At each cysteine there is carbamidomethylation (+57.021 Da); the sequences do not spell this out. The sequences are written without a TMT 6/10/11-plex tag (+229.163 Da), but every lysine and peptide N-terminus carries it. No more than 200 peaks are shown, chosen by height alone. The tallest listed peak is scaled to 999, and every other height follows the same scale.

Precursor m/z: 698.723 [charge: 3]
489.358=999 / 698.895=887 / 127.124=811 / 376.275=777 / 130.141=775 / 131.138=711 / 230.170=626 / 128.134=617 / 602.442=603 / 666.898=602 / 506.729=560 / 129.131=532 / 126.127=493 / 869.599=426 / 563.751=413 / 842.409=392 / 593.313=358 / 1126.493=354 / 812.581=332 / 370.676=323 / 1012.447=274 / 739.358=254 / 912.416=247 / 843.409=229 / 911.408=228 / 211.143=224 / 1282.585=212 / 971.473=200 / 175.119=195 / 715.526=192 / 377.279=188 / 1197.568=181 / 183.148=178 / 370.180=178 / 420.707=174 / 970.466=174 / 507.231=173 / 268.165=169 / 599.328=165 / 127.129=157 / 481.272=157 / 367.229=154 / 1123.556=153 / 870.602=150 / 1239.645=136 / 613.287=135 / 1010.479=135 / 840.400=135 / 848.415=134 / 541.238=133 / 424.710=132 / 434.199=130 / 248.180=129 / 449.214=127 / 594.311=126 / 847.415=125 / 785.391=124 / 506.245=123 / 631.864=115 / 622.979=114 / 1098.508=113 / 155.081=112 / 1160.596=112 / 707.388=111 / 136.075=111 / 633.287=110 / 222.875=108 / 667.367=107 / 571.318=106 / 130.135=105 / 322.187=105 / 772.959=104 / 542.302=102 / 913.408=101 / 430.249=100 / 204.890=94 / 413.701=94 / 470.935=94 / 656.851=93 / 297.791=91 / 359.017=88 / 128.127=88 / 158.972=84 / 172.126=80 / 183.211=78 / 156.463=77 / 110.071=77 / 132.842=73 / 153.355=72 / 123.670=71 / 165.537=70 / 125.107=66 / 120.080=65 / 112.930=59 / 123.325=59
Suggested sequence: HNEETGDNVGPLIIK
Match confidence: 99%
Monoisotopic mass: 2093.1523 Da; Share of listed intensity explained: 60%; Protein: CDGSH iron-sulfur domain-containing protein 2 (CISD1, A0ABI7Z8T9); Protein's organism: Felis catus
Ions assigned: 110.07 Imm-H | 126.13 reporter ion | 127.12 reporter ion | 127.13 reporter ion | 128.13 reporter ion | 128.13 reporter ion | 129.13 reporter ion | 130.14 reporter ion | 130.14 reporter ion | 131.14 reporter ion | 155.08 internal GP | 183.15 internal PL-CO | 211.14 internal PL | 230.17 cleaved tag | 268.17 internal GPL | 367.23 b1 | 370.18 b4++ | 376.28 y1 | 377.28 y1 iso1 | 420.71 b5++ | 449.21 b6++ | 481.27 b2 | 489.36 y2 | 506.73 b7++ | 507.23 b7++ iso1 | 563.75 b8++ | 602.44 y3 | 613.29 b9++ | 633.29 b10-NH3++ | 715.53 y4 | 739.36 b4 | 812.58 y5 | 840.40 b5 | 869.60 y6 | 870.60 y6 iso1 | 1012.45 b7 | 1126.49 b8 | 1282.59 b10

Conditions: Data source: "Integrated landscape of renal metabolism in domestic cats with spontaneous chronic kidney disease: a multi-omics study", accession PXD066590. The biological source of the sample is Felis catus. Recorded for this sample: material: kidney cortex. Digestion was done with trypsin. Instrument for these spectra: Orbitrap Fusion Lumos.